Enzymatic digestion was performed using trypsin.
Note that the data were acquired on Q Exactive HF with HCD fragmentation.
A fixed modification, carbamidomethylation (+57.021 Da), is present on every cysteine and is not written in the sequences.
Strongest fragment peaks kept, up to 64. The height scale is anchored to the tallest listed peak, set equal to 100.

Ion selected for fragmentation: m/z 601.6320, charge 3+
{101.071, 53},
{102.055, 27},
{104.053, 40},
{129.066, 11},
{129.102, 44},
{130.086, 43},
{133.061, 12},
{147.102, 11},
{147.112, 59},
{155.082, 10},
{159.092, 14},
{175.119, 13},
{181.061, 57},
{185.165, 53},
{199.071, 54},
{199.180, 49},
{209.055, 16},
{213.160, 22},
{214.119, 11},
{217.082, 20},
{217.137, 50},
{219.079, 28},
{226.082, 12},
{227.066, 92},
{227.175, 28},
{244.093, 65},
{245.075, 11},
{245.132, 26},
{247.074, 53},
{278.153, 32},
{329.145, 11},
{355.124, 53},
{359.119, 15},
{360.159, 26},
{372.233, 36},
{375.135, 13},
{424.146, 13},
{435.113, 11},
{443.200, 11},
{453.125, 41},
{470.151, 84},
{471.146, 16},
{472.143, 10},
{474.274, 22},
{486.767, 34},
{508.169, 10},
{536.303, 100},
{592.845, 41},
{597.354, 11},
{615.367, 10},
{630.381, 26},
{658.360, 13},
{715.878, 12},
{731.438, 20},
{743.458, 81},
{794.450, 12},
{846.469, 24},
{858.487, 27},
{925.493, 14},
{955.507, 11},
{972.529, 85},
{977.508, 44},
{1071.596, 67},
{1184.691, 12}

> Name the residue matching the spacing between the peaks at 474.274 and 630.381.
A residue mass of 156.101, that of arginine (R), matches the observed gap of 156.107.

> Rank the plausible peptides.
EDQDMIVNDIRPVMK (secure)

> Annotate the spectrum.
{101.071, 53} imm. Q,
{102.055, 27} a_1,
{104.053, 40} imm. M,
{129.066, 11} ?,
{129.102, 44} y_1-18,
{130.086, 43} y_1-17,
{133.061, 12} ?,
{147.102, 11} ?,
{147.112, 59} y_1,
{155.082, 10} ?,
{159.092, 14} ?,
{175.119, 13} ?,
{181.061, 57} ?,
{185.165, 53} int. IV-28,
{199.071, 54} ?,
{199.180, 49} ?,
{209.055, 16} ?,
{213.160, 22} int. IV,
{214.119, 11} int. VN,
{217.082, 20} a_2,
{217.137, 50} int. MI-28,
{219.079, 28} int. DM-28,
{226.082, 12} ?,
{227.066, 92} b_2-18,
{227.175, 28} ?,
{244.093, 65} int. DQ,
{245.075, 11} b_2,
{245.132, 26} int. MI,
{247.074, 53} int. DM,
{278.153, 32} y_2,
{329.145, 11} int. VND,
{355.124, 53} b_3-18,
{359.119, 15} int. DQD,
{360.159, 26} int. DMI,
{372.233, 36} y_6^2,
{375.135, 13} int. QDM,
{424.146, 13} ?,
{435.113, 11} ?,
{443.200, 11} ?,
{453.125, 41} ?,
{470.151, 84} b_4-18,
{471.146, 16} ?,
{472.143, 10} ?,
{474.274, 22} y_4,
{486.767, 34} y_8^2,
{508.169, 10} ?,
{536.303, 100} y_9^2,
{592.845, 41} y_10^2,
{597.354, 11} ?,
{615.367, 10} ?,
{630.381, 26} y_5,
{658.360, 13} y_11^2,
{715.878, 12} y_12^2,
{731.438, 20} ?,
{743.458, 81} y_6,
{794.450, 12} ?,
{846.469, 24} ?,
{858.487, 27} y_7,
{925.493, 14} ?,
{955.507, 11} y_8-17,
{972.529, 85} y_8,
{977.508, 44} ?,
{1071.596, 67} y_9,
{1184.691, 12} y_10

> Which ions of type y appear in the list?
y1, y2, y4, y5, y6, y7, y8, y9, y10, y11 and y12.